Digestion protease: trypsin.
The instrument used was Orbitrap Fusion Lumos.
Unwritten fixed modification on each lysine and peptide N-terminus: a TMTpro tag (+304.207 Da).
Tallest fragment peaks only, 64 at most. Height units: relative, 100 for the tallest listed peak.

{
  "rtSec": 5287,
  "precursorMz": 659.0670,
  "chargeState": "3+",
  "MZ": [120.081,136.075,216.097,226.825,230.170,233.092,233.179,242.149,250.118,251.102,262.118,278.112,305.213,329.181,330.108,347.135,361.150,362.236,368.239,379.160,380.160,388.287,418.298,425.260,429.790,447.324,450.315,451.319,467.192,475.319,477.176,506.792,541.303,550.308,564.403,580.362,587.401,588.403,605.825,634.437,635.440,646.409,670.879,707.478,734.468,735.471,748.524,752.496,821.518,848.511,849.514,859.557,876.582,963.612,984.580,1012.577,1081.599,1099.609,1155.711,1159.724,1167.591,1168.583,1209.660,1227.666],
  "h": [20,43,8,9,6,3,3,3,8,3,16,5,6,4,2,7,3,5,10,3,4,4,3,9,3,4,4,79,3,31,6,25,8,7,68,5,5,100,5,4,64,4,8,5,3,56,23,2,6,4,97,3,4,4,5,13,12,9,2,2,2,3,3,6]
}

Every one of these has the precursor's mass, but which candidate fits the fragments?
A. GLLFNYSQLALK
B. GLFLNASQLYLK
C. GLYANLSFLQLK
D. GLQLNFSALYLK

The answer is A.

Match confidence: secure
Matched peaks: y1 451.32, y2 564.40, y3 635.44, y4 748.52, y5 876.58, y6 963.61, b1 362.24, b2 475.32, b3 588.40, b4 735.47, b5 849.51, b6 1012.58, b7 1099.61, b8 1227.67, y5-NH3 859.56, b7-H2O 1081.60, b8-H2O 1209.66, a2 447.32, a4 707.48, a5 821.52, a6 984.58, int. SQ 216.10, int. YS-H2O 233.09, int. QL 242.15, int. NY-CO 250.12, int. YS 251.10, int. FN 262.12, int. NY 278.11, int. SQL 329.18, int. YSQ-H2O 361.15, int. YSQ 379.16, Imm-F 120.08, Imm-Y 136.08, whole tag 305.21